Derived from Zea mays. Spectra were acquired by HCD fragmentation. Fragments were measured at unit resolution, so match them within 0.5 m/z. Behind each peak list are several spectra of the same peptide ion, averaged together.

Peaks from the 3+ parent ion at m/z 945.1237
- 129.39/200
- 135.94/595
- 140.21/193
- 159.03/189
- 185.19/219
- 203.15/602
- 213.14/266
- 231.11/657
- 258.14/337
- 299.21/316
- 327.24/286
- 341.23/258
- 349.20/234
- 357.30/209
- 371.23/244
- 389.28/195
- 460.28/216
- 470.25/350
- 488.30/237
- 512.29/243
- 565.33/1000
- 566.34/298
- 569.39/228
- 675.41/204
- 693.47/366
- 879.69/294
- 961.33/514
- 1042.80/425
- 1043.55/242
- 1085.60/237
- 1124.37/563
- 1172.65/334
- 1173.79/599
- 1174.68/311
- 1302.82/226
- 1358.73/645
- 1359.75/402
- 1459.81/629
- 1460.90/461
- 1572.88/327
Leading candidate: TETGVVYYYNALTGESTYQKPTGYK - 99%
Elemental formula: C129H189N29O43; Calculated mass: 2832.3494 Da; Matched intensity: 77%
What each peak is:
  135.94 imm Y
  203.15 a_2
  213.14 b_2-H2O
  231.11 b_2
  349.20 y_3-H2O
  371.23 b_4-H2O
  389.28 b_4
  460.28 a_5
  470.25 b_5-H2O
  488.30 b_5
  565.33 y_5
  566.34 y_5 iso1
  569.39 b_6-H2O
  675.41 y_6-H2O
  693.47 y_6
  879.69 y_16 2+
  961.33 y_17 2+
  1042.80 y_18 2+
  1085.60 y_9
  1124.37 y_19 2+
  1172.65 y_10
  1173.79 y_20 2+
  1358.73 y_12
  1359.75 y_12 iso1
  1459.81 y_13
  1460.90 y_13 iso1
  1572.88 y_14